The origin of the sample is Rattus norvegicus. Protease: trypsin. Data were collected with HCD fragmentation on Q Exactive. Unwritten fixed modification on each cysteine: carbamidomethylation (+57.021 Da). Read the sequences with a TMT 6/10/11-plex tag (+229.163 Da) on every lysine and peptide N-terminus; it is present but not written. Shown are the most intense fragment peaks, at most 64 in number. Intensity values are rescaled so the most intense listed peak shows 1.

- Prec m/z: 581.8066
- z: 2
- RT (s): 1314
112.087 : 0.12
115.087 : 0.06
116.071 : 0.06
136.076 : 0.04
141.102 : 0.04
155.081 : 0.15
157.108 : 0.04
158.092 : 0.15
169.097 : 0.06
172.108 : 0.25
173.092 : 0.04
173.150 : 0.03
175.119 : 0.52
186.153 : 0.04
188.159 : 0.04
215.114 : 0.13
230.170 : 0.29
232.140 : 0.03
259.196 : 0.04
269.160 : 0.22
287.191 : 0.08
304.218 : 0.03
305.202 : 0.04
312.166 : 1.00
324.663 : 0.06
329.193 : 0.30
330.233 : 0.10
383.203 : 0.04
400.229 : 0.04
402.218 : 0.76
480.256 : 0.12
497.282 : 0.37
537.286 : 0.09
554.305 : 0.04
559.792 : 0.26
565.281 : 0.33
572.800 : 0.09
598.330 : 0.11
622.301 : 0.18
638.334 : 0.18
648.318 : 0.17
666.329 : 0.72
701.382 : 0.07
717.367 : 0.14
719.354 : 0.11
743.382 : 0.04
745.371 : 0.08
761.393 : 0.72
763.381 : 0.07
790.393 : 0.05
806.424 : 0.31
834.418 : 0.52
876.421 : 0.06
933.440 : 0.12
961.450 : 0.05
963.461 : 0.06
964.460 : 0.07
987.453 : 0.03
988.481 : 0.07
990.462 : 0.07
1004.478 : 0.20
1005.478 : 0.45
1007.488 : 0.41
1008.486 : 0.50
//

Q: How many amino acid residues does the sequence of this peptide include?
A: Length: 9 residues.

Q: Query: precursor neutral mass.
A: 1161.599 Da, calculated as (m/z − 1.00728) × 2.

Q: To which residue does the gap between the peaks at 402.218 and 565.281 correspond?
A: The step is 163.063; tyrosine (Y) has residue mass 163.063 and matches it.

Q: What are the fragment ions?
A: {"312.166": "y3-NH3", "402.218": "b2", "666.329": "b4", "761.393": "y7", "834.418": "b6", "175.119": "y1", "497.282": "y5", "565.281": "b3", "806.424": "a6", "329.193": "y3", "230.170": "whole tag", "638.334": "a4", "648.318": "b4-H2O", "155.081": "internal-PG", "158.092": "y1-NH3", "215.114": "y2-NH3", "112.087": "Imm-R-NH3", "480.256": "y5-NH3", "598.330": "y6", "572.800": "precursor-H2O^2", "537.286": "a3", "287.191": "b1", "745.371": "b5-H2O", "763.381": "b5", "169.097": "internal-PA", "876.421": "y8", "141.102": "internal-PA-CO", "157.108": "y1-H2O", "136.076": "Imm-Y", "259.196": "a1", "400.229": "y4", "383.203": "y4-NH3", "743.382": "y7-H2O", "232.140": "y2"}

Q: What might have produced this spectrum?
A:
1) GDYTPAPGR: high

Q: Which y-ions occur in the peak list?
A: y1, y2, y3, y4, y5, y6, y7 and y8.